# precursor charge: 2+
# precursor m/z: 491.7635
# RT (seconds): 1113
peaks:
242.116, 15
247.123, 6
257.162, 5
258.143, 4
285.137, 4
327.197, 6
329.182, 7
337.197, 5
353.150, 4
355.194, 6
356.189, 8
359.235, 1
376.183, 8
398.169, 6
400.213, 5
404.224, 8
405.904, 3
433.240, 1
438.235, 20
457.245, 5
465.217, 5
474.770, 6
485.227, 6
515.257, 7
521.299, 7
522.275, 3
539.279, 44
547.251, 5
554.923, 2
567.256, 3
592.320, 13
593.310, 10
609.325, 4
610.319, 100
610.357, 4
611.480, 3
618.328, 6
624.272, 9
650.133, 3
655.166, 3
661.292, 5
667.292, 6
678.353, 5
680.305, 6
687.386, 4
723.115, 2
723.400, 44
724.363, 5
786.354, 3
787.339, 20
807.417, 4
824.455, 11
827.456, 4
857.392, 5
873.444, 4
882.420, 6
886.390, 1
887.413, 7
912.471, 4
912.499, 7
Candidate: ASTIATYQK, confident
Formula: C43H71N11O15
Matched intensity: 51%
Bond coverage: 5 of 8
From protein: TonB-dependent Receptor Plug Domain (SAMN05444388_10978, A0A1M5S0F2)
Taxon: Flavobacterium johnsoniae
Termini: one end was not made by the enzyme
Stretches of unproven order: A1-S2, Y7-K9
Matched peaks:
ion	m/z
y5+	610.319
y6+	723.400
y4+	539.279
y3+	438.235
b3-H2O+	242.116
y5-H2O+	592.320
y7+	824.455
b4-H2O+	355.194
y2-H2O+	257.162
y7-NH3+	807.417
y2-NH3+	258.143

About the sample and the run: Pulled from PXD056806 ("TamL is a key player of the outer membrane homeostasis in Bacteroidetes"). Sampled organism(s): Flavobacterium johnsoniae. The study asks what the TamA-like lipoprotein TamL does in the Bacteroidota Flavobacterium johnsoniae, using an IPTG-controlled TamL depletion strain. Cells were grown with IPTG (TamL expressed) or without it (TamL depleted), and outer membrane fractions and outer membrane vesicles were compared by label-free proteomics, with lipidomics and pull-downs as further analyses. The sample: medium: CYE medium. Protein digestion was performed with trypsin. Mass spectrometer used: timsTOF Pro.